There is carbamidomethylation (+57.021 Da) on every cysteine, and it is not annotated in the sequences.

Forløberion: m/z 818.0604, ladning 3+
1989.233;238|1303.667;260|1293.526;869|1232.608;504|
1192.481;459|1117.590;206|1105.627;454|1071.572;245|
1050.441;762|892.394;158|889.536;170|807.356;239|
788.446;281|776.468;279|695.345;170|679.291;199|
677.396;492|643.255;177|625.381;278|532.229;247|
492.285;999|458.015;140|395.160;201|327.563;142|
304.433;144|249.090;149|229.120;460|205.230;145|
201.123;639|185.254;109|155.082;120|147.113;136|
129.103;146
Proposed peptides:
* RCTNFQQDVADSEIYSHLLR: 90%
Calculated monoisotopic mass: 2451.1601 Da
Precursor mass error: -0.3 ppm
Explained intensity: 29%
Backbone bonds with an ion: 9 of 19
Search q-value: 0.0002
Protein match: Plastin-3 (LOC113498282, A0A7E5W093)
Marked peaks: 625.381 = y5; 788.446 = y6; 1117.590 = y9; 1232.608 = y10; 1303.667 = y11; 532.229 = b4; 679.291 = b5; 807.356 = b6; 1050.441 = b8

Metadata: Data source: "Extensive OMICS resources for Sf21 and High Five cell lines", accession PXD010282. The study's record names Spodoptera frugiperda and Trichoplusia ni. Sample conditions: strain: High Five; material: cells; extract: tryptic peptides, high pH reversed-phase prefractionated; method: MaxQuant Andromeda peak list, HCD FTMS. Peptides were generated by digestion with trypsin. Multiply charged fragments may be listed at their singly charged m/z, since the data were charge-deconvoluted.